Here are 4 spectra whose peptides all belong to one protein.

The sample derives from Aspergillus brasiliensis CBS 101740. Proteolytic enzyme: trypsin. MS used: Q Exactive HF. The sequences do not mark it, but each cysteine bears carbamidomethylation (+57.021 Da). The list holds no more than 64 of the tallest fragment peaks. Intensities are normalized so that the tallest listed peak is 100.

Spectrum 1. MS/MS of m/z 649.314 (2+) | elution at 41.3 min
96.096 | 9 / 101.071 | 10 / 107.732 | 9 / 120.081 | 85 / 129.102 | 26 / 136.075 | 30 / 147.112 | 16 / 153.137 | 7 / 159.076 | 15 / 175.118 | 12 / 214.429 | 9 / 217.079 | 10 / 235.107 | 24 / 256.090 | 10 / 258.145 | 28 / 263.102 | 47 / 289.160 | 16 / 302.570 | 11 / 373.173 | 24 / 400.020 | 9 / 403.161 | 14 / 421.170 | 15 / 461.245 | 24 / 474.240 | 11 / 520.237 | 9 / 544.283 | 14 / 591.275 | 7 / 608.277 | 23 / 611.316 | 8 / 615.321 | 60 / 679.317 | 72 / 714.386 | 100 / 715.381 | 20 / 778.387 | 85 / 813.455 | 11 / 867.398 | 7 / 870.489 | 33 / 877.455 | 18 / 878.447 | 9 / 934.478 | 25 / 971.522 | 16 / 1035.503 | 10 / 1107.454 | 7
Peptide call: FDTGVVAM(ox)ATGGR (99%)
Assigned peaks: 175.118 [y1], 289.160 [y3], 461.245 [y5], 608.277 [y6], 679.317 [y7], 778.387 [y8], 877.455 [y9], 934.478 [y10], 263.102 [b2], 421.170 [b4], 520.237 [b5], 544.283 [y6-CH4SO], 615.321 [y7-CH4SO], 714.386 [y8-CH4SO], 813.455 [y9-CH4SO], 971.522 [y11-CH4SO], 403.161 [b4-H2O], 235.107 [a2], 159.076 [TG internal], 217.079 [DT internal], 258.145 [TGV internal], 120.081 [Imm-F]

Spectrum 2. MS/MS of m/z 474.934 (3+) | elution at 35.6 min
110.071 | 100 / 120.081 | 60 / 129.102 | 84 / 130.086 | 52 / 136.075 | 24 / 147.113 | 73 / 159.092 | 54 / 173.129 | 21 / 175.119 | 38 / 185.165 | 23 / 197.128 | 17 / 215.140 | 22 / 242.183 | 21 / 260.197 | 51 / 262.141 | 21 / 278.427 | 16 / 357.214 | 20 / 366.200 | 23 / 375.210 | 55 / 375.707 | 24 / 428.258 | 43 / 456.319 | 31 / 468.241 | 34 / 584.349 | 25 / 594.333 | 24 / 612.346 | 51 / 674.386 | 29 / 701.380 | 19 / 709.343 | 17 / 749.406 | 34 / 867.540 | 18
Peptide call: RLSAPSHWLLDK (99%)
Assigned peaks: 147.113 [y1], 262.141 [y2], 674.386 [y5], 428.258 [b4], 612.346 [b6], 749.406 [b7], 375.210 [b7++], 468.241 [b8++], 129.102 [y1-H2O], 130.086 [y1-NH3], 357.214 [y3-H2O], 594.333 [b6-H2O], 366.200 [b7-H2O++], 584.349 [a6], 110.071 [Imm-H], 159.092 [Imm-W]

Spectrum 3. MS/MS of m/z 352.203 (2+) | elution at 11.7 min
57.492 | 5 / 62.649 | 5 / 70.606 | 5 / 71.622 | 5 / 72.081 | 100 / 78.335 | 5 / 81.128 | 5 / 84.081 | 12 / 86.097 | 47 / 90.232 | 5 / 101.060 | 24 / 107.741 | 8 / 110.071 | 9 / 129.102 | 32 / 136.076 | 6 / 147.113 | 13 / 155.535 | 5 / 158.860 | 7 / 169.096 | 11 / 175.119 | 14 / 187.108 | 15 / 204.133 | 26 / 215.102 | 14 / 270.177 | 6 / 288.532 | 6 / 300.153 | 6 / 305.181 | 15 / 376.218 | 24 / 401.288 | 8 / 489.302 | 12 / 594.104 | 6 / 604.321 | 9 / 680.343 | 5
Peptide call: VDIATGK (99%)
Assigned peaks: 147.113 [y1], 204.133 [y2], 305.181 [y3], 376.218 [y4], 489.302 [y5], 215.102 [b2], 129.102 [y1-H2O], 187.108 [a2], 300.153 [DIA internal], 72.081 [Imm-V], 84.081 [Imm-K-NH3], 86.097 [Imm-L/I]

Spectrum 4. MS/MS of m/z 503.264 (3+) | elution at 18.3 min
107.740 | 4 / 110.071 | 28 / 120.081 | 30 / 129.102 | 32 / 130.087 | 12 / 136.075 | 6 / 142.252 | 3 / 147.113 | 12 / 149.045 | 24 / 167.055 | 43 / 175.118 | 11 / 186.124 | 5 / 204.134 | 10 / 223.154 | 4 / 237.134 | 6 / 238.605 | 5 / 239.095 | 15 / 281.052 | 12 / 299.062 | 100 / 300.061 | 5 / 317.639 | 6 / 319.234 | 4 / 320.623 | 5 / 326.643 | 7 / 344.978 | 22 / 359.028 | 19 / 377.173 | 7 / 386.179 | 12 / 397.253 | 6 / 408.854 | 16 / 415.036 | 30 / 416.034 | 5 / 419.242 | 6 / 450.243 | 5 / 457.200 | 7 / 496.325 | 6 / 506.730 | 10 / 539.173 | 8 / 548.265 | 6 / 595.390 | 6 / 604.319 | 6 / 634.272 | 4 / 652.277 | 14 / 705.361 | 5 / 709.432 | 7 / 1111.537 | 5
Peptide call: ERHDGGFNVVHIK (99%)
Assigned peaks: 147.113 [y1], 397.253 [y3], 496.325 [y4], 595.390 [y5], 709.432 [y6], 652.277 [b6], 326.643 [b6++], 457.200 [b8++], 506.730 [b9++], 1111.537 [b10], 129.102 [y1-H2O], 130.087 [y1-NH3], 634.272 [b6-H2O], 317.639 [b6-H2O++], 450.243 [NVVH internal], 110.071 [Imm-H], 120.081 [Imm-F]

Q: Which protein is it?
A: 40S ribosomal protein S4 (ASPBRDRAFT_51000, A0A1L9V2R0).

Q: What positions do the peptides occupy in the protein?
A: RLSAPSHWLLDK (11-22), VDIATGK (162-168), FDTGVVAMATGGR (175-187), ERHDGGFNVVHIK (199-211).

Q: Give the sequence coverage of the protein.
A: The protein has 258 residues and they cover 45 of them (17%).